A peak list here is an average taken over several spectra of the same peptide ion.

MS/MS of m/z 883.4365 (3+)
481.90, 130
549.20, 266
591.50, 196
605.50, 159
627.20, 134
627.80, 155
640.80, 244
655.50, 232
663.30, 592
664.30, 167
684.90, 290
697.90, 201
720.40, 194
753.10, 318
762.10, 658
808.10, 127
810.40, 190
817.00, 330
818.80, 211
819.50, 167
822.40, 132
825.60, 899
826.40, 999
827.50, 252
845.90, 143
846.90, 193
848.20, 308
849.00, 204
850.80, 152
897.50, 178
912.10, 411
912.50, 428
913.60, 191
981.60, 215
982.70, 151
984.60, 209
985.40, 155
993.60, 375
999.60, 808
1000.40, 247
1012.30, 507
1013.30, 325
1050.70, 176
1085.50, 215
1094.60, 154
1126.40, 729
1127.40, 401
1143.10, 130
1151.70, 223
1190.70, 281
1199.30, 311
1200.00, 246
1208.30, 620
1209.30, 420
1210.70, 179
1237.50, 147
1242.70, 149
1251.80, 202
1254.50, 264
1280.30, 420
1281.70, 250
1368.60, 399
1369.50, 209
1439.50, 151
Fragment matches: 549.20 = y(5), 663.30 = y(6) +N, 826.40 = y(7) +Y, 897.50 = y(8) +A, 1012.30 = y(9) +D, 1126.40 = y(10) +N, 1254.50 = y(11) +Q, 627.80 = y(11)^2+, 1368.60 = y(12) +N, 684.90 = y(12)^2+, 1439.50 = y(13) +A, 720.40 = y(13)^2+, 825.60 = y(15)^2+ +PL, 845.90 = y(23)^3+, 912.50 = b(8), 999.60 = b(9) +S, 605.50 = b(11)^2+ +PL, 640.80 = b(12)^2+ +A, 697.90 = b(13)^2+ +N, 762.10 = b(14)^2+ +Q, 818.80 = b(15)^2+ +N, 912.10 = b(17)^2+ +DA, 993.60 = b(18)^2+ +Y, 1050.70 = b(19)^2+ +N, 1151.70 = b(21)^2+ +SD, 1208.30 = b(22)^2+ +I, 1251.80 = b(23)^2+ +S, 1237.50 = y(11)-NH3, 984.60 = b(18)-H2O^2+, 1242.70 = b(23)-H2O^2+, 664.30 = y(6) isotope, 827.50 = y(7) isotope, 913.60 = b(8) isotope, 1000.40 = b(9) isotope, 1013.30 = y(9) isotope, 1127.40 = y(10) isotope, 1369.50 = y(12) isotope
Proposed peptide: LQIHVSAYSPLANQNDAYNSDISK
Chance of being right: 0.99
Mods: none | Elemental formula: C115H178N32O40 | Bonds covered: 15 of 23 | Protein: Uncharacterized oxidoreductase C8E4.04 (SPBC8E4.04, O42888) | Residues whose order the peaks leave open: Q2-Y8, P10-L11, S20-D21

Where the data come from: The specimen is from Schizosaccharomyces pombe. Fragmentation technique: CID. The fragment scans are low resolution (about ±0.5 m/z).